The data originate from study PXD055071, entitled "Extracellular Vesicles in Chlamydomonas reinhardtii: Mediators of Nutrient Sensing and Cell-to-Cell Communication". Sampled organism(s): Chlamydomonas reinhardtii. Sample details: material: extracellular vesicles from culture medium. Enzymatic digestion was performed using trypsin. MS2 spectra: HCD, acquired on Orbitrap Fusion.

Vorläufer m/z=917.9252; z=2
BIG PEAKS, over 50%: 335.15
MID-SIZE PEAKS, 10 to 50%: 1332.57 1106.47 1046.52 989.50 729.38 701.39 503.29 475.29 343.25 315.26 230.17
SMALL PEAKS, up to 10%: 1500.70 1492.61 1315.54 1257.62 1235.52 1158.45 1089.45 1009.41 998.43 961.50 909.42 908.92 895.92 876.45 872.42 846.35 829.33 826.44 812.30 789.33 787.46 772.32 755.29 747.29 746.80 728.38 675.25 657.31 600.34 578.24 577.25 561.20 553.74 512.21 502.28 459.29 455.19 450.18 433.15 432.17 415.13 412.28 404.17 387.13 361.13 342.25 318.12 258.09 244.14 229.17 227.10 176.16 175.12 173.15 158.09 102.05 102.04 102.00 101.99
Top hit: [TMT6plex]-LC[Carbamidomethyl]PEPYGPNQN[Deamidated]C[Carbamidomethyl]R
Estimated confidence: secure
Modifications: a TMT 6/10/11-plex tag on the N-terminus, carbamidomethylation on C2, deamidation on N11 and carbamidomethylation on C12 | Elemental formula: C74[13C]4H120N21[15N]O25S2 | Calculated monoisotopic mass: 1833.8341 Da | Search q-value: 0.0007 | Protein: Uncharacterized protein (CHLRE_07g321400v5, A0A2K3DJ22) | Residues whose order the peaks leave open: P8-N9
Annotated peaks: [(335.15, "y(2)"), (503.29, "b(2)"), (729.38, "b(4)"), (1106.47, "y(9)"), (343.25, "b(1)"), (230.17, "tag ion"), (1332.57, "y(11)"), (989.50, "b(6)"), (315.26, "a(1)"), (475.29, "a(2)"), (701.39, "a(4)"), (1046.52, "b(7)"), (909.42, "precursor-NH3(2+)"), (846.35, "y(7)"), (961.50, "a(6)"), (175.12, "y(1)"), (450.18, "y(3)"), (318.12, "y(2)-NH3"), (789.33, "y(6)"), (908.92, "precursor-H2O(2+)"), (387.13, "int C[Carbamidomethyl]PE"), (432.17, "y(3)-H2O"), (829.33, "y(7)-NH3"), (1089.45, "y(9)-NH3"), (826.44, "b(5)"), (1257.62, "b(9)"), (746.80, "y(12)(2+)"), (1235.52, "y(10)"), (1009.41, "y(8)"), (675.25, "y(5)-NH3"), (578.24, "y(4)"), (433.15, "y(3)-NH3"), (553.74, "y(9)(2+)"), (1500.70, "b(11)"), (600.34, "b(3)"), (455.19, "int PNQN[Deamidated]"), (158.09, "y(1)-NH3"), (1315.54, "y(11)-NH3"), (258.09, "int C[Carbamidomethyl]P"), (227.10, "int PE")]